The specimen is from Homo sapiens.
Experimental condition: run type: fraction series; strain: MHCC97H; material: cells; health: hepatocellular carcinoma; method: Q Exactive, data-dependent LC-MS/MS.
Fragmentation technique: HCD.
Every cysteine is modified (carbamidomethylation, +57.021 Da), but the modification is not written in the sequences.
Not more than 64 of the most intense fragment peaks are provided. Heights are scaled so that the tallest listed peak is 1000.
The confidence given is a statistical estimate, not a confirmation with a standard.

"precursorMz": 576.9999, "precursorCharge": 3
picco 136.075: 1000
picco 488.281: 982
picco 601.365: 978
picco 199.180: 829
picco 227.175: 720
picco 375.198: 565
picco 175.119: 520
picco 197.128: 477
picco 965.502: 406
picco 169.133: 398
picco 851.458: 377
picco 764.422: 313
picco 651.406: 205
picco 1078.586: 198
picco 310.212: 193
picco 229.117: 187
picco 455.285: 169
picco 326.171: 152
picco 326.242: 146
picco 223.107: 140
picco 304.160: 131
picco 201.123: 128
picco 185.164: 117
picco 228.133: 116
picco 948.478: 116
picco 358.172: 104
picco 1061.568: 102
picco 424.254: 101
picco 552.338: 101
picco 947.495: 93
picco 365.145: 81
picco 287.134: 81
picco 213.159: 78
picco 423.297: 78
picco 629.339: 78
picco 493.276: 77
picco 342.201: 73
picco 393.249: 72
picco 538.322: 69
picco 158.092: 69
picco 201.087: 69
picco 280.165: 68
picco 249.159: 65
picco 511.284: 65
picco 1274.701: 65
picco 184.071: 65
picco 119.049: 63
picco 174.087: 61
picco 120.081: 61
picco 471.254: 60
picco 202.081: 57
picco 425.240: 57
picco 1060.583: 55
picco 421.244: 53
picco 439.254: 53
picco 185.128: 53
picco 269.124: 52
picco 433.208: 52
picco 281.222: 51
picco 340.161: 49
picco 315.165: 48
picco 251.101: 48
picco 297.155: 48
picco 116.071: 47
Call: LLVEPVINSYLLAER 0.99
Theoretical neutral mass: 1727.9822 Da | Precursor mass error: -2.5 ppm | Matched intensity: 93% | Backbone bonds with an ion: 13 of 14 | From protein: Protein-glutamine gamma-glutamyltransferase 2 (TGM2, P21980) | Position in protein: 566-580 | Taxon: Homo sapiens | Observed mass: 1727.978 Da
Peaks accounted for: 136.075: Y immonium, 488.281: y4, 601.365: y5, 199.180: a2, 227.175: b2, 375.198: y3, 175.119: y1, 197.128: int(PV), 965.502: y8, 169.133: int(PV-CO), 851.458: y7, 764.422: y6, 651.406: b6, 1078.586: y9, 310.212: int(PVI), 229.117: int(VE), 455.285: b4, 326.171: int(VEP), 326.242: b3, 223.107: int(SY-CO), 304.160: y2, 201.123: int(VE-CO), 185.164: int(LV-CO), 228.133: int(IN), 948.478: y8-NH3, 358.172: y3-NH3, 1061.568: y9-NH3, 424.254: int(PVIN), 552.338: b5, 947.495: y8-H2O, 365.145: int(NSY), 287.134: y2-NH3, 213.159: int(LV), 629.339: y11-NH3++, 342.201: int(LVE), 158.092: y1-NH3, 201.087: int(AE), 511.284: int(PVINS), 1274.701: y11, 184.071: int(NS-H2O), 174.087: int(NS-CO), 471.254: y4-NH3, 202.081: int(NS), 425.240: int(VEPV), 1060.583: y9-H2O, 439.254: int(LVEP), 185.128: int(LA), 315.165: int(INS), 251.101: int(SY), 297.155: int(INS-H2O)